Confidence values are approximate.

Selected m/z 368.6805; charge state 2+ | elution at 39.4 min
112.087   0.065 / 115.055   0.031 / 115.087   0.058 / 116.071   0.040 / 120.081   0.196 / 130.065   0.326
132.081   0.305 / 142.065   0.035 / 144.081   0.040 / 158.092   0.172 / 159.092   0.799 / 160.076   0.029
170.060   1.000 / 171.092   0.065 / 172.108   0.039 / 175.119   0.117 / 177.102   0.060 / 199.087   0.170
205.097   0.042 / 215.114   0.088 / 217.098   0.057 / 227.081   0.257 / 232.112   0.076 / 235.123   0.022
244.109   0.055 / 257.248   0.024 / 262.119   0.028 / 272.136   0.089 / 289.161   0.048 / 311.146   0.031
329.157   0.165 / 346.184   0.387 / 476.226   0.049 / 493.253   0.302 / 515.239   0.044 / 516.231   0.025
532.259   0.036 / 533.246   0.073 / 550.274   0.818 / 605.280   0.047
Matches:
#1 WGFGGGR, probability 99%
PTMs: none
Formula: C34H45N11O8
Theoretical neutral mass: 735.3453 Da
Share of listed intensity explained: 56%
Backbone bonds with an ion: 5 of 6
From protein: Large ribosomal subunit protein uL3 (rplC, A0A0B7H2S9)
Order not shown by the fragments: none
Peak assignments:
112.087   0.065 Imm-R-17 / 115.055   0.031 ? / 115.087   0.058 ? / 116.071   0.040 ? / 120.081   0.196 Imm-F / 130.065   0.326 ?
132.081   0.305 ? / 142.065   0.035 ? / 144.081   0.040 ? / 158.092   0.172 y1-17 / 159.092   0.799 Imm-W / 160.076   0.029 ?
170.060   1.000 ? / 171.092   0.065 ? / 172.108   0.039 ? / 175.119   0.117 y1 / 177.102   0.060 GF-28 internal / 199.087   0.170 ?
205.097   0.042 GF internal / 215.114   0.088 y2-17 / 217.098   0.057 ? / 227.081   0.257 ? / 232.112   0.076 ? / 235.123   0.022 ?
244.109   0.055 b2 / 257.248   0.024 ? / 262.119   0.028 GFG internal / 272.136   0.089 y3-17 / 289.161   0.048 y3 / 311.146   0.031 ?
329.157   0.165 y4-17 / 346.184   0.387 y4 / 476.226   0.049 y5-17 / 493.253   0.302 y5 / 515.239   0.044 ? / 516.231   0.025 ?
532.259   0.036 ? / 533.246   0.073 y6-17 / 550.274   0.818 y6 / 605.280   0.047 ?

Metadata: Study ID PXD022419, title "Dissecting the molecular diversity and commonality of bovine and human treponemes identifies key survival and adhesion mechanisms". Sample conditions: material: cell pellet. Enzyme used for proteolysis: trypsin. Measurements were performed with Q Exactive as the instrument.